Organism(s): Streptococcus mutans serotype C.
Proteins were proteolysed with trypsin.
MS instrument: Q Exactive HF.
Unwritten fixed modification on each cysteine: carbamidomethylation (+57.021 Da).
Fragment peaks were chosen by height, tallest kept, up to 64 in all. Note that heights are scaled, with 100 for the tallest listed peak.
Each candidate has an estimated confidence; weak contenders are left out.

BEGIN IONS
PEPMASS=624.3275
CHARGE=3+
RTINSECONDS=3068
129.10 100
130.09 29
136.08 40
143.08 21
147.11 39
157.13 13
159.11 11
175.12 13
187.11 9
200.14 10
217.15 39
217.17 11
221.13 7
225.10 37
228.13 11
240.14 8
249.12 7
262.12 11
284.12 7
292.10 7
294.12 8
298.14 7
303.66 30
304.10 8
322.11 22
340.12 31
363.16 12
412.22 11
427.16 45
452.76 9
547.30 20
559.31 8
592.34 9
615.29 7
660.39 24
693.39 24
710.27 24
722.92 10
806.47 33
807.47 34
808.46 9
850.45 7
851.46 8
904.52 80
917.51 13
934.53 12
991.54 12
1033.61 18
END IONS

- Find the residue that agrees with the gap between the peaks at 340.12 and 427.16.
  Observed difference: 87.04. Matching residue: serine (S). Residue mass: 87.03.

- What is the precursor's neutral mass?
  1869.961 Da [(m/z − 1.00728) × 3].

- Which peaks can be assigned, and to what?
  147.11 [y1], 592.34 [y5], 693.39 [y6], 806.47 [y7], 934.53 [y8], 1033.61 [y9], 722.92 [y13^2+], 340.12 [b3], 427.16 [b4], 710.27 [b7], 129.10 [y1-18], 130.09 [y1-17], 200.14 [y2-18], 917.51 [y8-17], 322.11 [b3-18], 284.12 [internal PGE], 363.16 [internal TFN], 412.22 [internal PGEK], 807.47 [y7 iso1]

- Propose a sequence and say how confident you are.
  #1 DSHSPGEKVQLTFNIAK, near certain, 99%

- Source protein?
  Sn-glycerol-3-phosphate ABC transporter ATP-binding protein UgpC (ugpC, A0AAX1K3J9), residues 348 to 364.

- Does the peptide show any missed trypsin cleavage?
  It contains 1, located after K8.